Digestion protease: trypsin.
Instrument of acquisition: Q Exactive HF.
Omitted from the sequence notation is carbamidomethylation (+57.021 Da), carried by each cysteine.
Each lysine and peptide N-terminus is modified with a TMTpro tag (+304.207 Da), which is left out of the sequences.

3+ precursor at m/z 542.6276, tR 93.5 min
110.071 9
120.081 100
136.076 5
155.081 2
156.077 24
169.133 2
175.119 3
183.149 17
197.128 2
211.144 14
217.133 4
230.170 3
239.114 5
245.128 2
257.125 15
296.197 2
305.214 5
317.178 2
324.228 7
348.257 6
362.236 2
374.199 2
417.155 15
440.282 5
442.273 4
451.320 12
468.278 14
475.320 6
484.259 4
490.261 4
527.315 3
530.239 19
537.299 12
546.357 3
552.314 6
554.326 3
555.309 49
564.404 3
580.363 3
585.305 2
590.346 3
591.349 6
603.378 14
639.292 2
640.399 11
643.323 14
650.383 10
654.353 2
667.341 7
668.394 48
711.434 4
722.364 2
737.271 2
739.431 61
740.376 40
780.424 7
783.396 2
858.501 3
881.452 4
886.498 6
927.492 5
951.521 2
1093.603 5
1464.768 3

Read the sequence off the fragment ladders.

With a charge of 3+, the precursor at m/z 542.6276 amounts to 1624.861 Da as a neutral molecule.

y ions: C-terminus first, starting mass water plus a proton (19.018):
y1 156.077: +137.059 = H
y2 257.125: +101.048 = T
y3 417.155: +160.030 = C(+57.02)
y4 530.239: +113.084 = L/I
y5 643.323: +113.084 = L/I
y6 740.376: +97.053 = P
How far from the last y ion to MH+? 885.49 = a gap of unknown composition

Starting from a proton (1.007), the b series reads from the N-terminus:
b1 468.278: +467.271 = Y with the terminal +304.21
b2 555.309: +87.031 = S
b3 668.394: +113.085 = L/I
b4 739.431: +71.037 = A
b5 886.498: +147.067 = F

Matched peptide: YSIAFPLLCTH. Calculated mass: 1624.861 Da. The mass differences alone cannot distinguish L from I.

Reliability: 99%
Matched peaks: [(110.071, "immonium H"), (120.081, "immonium F"), (136.076, "immonium Y"), (156.077, "y1"), (183.149, "internal PL-28"), (211.144, "internal PL"), (217.133, "internal FP-28"), (239.114, "y2-18"), (245.128, "internal FP"), (257.125, "y2"), (305.214, "tag ion"), (324.228, "internal PLL"), (417.155, "y3"), (440.282, "a1"), (468.278, "b1"), (484.259, "internal PLLC"), (527.315, "a2"), (530.239, "y4"), (537.299, "b2-18"), (555.309, "b2"), (585.305, "internal PLLCT"), (640.399, "a3"), (643.323, "y5"), (650.383, "b3-18"), (668.394, "b3"), (711.434, "a4"), (722.364, "y6-18"), (739.431, "b4"), (740.376, "y6"), (858.501, "a5"), (886.498, "b5")]